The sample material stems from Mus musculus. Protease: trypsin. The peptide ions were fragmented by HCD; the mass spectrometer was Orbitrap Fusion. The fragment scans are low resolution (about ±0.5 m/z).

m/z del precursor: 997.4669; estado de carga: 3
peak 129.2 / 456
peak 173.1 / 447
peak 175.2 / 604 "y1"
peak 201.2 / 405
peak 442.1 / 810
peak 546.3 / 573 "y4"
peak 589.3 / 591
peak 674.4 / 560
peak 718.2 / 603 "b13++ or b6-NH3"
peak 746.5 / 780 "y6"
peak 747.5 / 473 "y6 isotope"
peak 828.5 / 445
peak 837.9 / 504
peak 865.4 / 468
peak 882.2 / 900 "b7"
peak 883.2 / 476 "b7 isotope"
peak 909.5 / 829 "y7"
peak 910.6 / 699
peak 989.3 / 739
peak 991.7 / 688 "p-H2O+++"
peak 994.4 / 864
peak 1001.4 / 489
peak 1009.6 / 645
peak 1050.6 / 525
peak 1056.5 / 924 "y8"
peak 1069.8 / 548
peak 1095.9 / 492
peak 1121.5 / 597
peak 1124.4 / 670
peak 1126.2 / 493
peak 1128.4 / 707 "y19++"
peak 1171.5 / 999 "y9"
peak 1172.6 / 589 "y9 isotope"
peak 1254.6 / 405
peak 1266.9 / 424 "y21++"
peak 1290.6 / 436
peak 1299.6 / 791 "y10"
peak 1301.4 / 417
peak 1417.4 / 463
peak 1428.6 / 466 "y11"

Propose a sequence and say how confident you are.
QDSQFEFKGPQAAQEQDFYTVELER
Reliability: 99%

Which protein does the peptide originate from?
Membrane-associated guanylate kinase, WW and PDZ domain-containing protein 1 (Magi1, Q6RHR9), residues 1113 to 1137.

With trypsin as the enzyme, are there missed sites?
1; cleavage was missed after K8.